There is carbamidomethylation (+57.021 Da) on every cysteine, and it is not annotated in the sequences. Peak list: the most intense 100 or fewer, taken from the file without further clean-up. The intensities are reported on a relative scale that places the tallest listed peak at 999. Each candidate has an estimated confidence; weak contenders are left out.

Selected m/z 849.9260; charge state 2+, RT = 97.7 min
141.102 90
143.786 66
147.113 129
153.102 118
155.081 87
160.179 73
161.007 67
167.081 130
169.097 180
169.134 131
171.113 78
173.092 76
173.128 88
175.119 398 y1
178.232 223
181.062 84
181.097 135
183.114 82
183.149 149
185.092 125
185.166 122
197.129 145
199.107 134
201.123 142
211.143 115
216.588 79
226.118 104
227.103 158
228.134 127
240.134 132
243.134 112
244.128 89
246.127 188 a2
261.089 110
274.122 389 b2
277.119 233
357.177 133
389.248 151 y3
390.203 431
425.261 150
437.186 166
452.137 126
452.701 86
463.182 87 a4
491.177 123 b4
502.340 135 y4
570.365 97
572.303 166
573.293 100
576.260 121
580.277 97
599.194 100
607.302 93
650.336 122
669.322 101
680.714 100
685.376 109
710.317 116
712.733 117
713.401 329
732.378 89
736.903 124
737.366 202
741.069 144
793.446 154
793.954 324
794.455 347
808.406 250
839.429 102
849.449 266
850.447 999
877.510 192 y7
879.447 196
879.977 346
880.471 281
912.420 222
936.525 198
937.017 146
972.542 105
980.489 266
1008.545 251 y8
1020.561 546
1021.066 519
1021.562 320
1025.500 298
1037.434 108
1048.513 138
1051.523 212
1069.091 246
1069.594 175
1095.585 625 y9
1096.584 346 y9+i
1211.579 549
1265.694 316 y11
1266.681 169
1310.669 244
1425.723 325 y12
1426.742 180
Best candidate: LCCGLSMFEVILTR
Est. probability: 0.99
PTMs: only the fixed ones
Chemical formula: C73H123N19O21S3
Precursor mass error: +4.2 ppm
Bonds covered: 9 of 13
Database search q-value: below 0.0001

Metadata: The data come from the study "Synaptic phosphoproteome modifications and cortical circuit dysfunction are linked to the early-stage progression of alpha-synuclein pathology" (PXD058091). Source species: Mus musculus. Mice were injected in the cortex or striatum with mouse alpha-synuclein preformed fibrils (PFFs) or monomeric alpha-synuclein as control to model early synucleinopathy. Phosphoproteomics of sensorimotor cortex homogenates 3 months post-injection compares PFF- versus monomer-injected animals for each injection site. Experimental condition: strain: C57; material: sensorimotor cortex homogenate; treatment: monomeric alpha-synuclein (control); time: 3 months post-injection; extract: phosphopeptide enrichment (PolyMAC). Proteolysis: trypsin. Peptides were fragmented with HCD and the spectra were recorded on Orbitrap Fusion Lumos.